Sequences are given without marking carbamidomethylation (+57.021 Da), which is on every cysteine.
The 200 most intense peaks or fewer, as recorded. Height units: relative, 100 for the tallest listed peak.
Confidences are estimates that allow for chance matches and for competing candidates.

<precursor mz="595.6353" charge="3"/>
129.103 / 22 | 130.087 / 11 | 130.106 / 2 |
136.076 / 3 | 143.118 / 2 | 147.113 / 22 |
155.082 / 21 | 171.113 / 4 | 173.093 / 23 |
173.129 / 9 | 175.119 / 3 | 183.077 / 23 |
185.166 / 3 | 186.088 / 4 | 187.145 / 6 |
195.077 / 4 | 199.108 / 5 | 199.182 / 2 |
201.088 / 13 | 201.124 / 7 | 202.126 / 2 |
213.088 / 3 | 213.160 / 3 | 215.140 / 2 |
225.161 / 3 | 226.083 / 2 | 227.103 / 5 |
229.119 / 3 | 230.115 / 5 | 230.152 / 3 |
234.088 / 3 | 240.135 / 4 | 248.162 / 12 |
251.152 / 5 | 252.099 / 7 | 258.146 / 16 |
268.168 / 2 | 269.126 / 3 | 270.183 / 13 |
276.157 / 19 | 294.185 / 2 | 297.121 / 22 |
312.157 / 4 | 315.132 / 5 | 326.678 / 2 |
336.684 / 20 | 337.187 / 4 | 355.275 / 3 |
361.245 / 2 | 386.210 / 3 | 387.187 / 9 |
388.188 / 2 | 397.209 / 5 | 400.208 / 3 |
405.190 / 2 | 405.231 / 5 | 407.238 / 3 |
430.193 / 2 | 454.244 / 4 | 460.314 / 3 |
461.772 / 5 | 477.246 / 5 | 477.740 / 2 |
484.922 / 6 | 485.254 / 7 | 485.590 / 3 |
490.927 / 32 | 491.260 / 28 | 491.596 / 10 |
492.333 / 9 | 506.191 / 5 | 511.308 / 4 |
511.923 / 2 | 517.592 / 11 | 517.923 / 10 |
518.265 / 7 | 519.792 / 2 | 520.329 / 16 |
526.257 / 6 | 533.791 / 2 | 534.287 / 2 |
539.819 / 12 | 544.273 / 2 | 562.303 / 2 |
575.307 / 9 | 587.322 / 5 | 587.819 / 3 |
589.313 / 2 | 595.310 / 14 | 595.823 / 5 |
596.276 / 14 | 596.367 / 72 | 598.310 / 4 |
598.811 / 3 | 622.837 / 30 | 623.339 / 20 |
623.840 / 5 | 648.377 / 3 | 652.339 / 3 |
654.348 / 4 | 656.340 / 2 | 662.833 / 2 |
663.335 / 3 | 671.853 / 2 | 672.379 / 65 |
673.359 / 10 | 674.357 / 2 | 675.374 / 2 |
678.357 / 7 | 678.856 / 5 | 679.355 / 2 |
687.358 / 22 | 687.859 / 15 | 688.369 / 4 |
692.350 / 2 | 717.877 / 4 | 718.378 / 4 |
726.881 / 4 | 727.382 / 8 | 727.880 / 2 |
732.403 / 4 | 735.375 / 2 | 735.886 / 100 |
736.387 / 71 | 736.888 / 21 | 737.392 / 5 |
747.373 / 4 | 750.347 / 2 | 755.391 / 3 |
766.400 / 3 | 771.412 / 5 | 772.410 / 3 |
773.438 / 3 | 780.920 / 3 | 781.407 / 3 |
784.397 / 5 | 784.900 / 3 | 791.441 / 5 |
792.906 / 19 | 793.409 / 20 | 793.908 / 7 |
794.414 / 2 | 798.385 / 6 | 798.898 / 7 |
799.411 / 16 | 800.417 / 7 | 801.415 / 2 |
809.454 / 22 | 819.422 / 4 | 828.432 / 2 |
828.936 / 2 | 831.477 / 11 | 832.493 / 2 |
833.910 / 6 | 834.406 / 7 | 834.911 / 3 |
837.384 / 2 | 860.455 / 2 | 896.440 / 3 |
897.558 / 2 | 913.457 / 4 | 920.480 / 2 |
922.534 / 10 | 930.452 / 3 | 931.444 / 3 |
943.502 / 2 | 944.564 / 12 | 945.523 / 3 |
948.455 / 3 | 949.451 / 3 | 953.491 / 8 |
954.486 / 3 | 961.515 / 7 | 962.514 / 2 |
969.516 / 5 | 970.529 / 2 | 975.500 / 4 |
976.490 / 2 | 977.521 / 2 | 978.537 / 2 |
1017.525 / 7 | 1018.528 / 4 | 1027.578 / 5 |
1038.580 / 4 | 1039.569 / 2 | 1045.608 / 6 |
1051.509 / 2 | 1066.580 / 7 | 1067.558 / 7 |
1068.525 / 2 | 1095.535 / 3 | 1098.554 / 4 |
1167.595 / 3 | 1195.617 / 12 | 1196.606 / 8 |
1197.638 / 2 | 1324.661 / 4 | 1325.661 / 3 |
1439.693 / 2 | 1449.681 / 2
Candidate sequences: {"EANPEARPTFPGIEEK": "99%"}
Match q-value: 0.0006 | Taxon: Homo sapiens | Measured neutral mass: 1783.884 Da
Peak assignments: 129.103: y1-H2O, 130.087: y1-NH3, 130.106: y1-H2O M+1, 143.118: int GI-CO, 147.113: y1, 155.082: int PG, 171.113: int GI, 173.093: a2, 183.077: b2-H2O, 186.088: int AN, 199.108: int PT, 201.088: b2, 227.103: int PE, 258.146: y2-H2O, 268.168: int PGI, 276.157: y2, 297.121: b3-H2O, 315.132: b3, 336.684: y6^2, 337.187: y6^2 M+1, 387.187: y3-H2O, 388.188: y3-H2O M+1, 397.209: int PGIE, 454.244: int PEAR, 490.927: y13^3, 491.260: y13^3 M+1, 491.596: y13^3 M+2, 575.307: y5, 587.322: y10^2, 587.819: y10^2 M+1, 622.837: y11^2, 623.339: y11^2 M+1, 623.840: y11^2 M+2, 652.339: int PEARPT, 654.348: y6-H2O, 678.357: y12-H2O^2, 678.856: y12-H2O^2 M+1, 679.355: y12-H2O^2 M+2, 687.358: y12^2, 687.859: y12^2 M+1, 726.881: y13-H2O^2, 727.382: y13-NH3^2, 727.880: y13-NH3^2 M+1, 735.886: y13^2, 736.387: y13^2 M+1, 736.888: y13^2 M+2, 737.392: y13^2 M+3, 750.347: b7-H2O, 784.397: y14-NH3^2, 784.900: y14-NH3^2 M+1, 792.906: y14^2, 793.409: y14^2 M+1, 793.908: y14^2 M+2, 794.414: y14^2 M+3, 819.422: y7, 828.432: y15^2, 828.936: y15^2 M+1, 920.480: y8, 948.455: b9-H2O, 949.451: b9-H2O M+1, 1017.525: y9, 1018.528: y9 M+1, 1095.535: b10-H2O

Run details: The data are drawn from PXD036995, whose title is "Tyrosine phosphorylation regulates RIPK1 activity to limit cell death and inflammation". The sample originates from Homo sapiens. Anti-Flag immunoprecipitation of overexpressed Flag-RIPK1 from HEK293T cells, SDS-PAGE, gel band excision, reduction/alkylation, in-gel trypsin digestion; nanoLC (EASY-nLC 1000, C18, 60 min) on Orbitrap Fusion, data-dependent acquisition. Recorded for this sample: strain: HEK293T; material: cells; genotype: overexpression of Flag-tagged human RIPK1; treatment: anti-Flag pull-down of Flag-RIPK1; extract: anti-Flag immunoprecipitate, in-gel tryptic digest. Protein digestion was performed with trypsin. Fragmentation: HCD; instrument: Orbitrap Fusion.